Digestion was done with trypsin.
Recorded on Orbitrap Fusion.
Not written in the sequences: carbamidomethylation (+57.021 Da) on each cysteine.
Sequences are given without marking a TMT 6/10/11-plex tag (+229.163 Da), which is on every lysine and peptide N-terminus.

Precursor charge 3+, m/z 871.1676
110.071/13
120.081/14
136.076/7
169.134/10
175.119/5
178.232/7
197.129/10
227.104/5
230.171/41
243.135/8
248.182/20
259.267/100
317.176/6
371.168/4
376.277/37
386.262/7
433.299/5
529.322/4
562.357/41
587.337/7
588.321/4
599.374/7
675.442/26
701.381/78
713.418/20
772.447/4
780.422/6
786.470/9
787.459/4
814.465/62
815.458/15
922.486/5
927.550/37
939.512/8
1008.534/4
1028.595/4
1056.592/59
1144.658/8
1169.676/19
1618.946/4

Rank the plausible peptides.
GVSNNIIELINASGEPVIWK (99%)

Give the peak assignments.
169.134  internal PV-CO
197.129  internal PV
227.104  internal EP
230.171  tag ion
243.135  internal IE
376.277  y1+
386.262  b2+
529.322  y7++
562.357  y2+
587.337  b4+
675.442  y3+
701.381  b5+
786.470  a6+
814.465  b6+
927.550  b7+
1028.595  a8+
1056.592  b8+
1144.658  y8+
1169.676  b9+

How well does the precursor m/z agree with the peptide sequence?
The m/z calculates to 871.1668, so the error is +0.9 ppm.

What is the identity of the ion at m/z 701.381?
The ion b5+ accounts for m/z 701.381: the first 5 residues (GVSNN), charge 1+.

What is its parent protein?
Uncharacterized protein YwrJ (ywrJ, O05223), residues 196 to 215.

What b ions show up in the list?
b2, b4, b5, b6, b7, b8 and b9.